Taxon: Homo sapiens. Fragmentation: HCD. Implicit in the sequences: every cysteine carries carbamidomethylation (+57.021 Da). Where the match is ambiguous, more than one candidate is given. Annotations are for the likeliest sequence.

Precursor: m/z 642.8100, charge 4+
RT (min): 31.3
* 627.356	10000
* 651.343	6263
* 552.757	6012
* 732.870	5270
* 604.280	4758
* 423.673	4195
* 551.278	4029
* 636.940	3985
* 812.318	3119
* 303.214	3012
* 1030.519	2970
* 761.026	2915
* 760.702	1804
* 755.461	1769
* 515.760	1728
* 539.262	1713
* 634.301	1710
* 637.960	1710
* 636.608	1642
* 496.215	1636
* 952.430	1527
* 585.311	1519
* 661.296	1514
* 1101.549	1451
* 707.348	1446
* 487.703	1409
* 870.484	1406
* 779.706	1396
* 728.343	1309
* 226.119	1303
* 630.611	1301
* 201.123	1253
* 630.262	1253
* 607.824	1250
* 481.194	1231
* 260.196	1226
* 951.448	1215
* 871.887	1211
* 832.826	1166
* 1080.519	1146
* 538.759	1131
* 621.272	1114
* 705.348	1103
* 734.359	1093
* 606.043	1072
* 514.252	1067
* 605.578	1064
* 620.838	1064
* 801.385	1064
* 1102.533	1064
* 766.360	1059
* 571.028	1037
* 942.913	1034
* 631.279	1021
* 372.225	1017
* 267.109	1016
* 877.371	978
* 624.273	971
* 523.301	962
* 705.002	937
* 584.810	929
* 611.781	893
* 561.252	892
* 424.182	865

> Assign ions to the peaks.
- y5, 627.356
- y6 +K, 755.461
- y7 +D, 870.484
- y8 +C, 1030.519
- y8++, 515.760
- y9 +A, 1101.549
- y9++, 551.278
- y10++ +I, 607.824
- y11++ +S, 651.343
- y12++ +Y, 732.870
- b2 +HE, 267.109
- b5 +KHE, 661.296
- b7 +SE, 877.371
- b8++ +N, 496.215
- b9++ +L, 552.757
- b10++ +Y, 634.301
- b12++ +SI, 734.359
- b4-H2O, 514.252
- b8-NH3++, 487.703
- internal SI, 201.123
- internal PQ, 226.119

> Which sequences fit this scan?
- HEKHESENLYSIACDKPQQVR (confidence 99%)

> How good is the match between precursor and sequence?
The calculated value is m/z 642.8119, and the resulting error is -3.0 ppm.

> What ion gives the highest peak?
m/z 627.356: y5, the last 5 residues (PQQVR), charge 1+.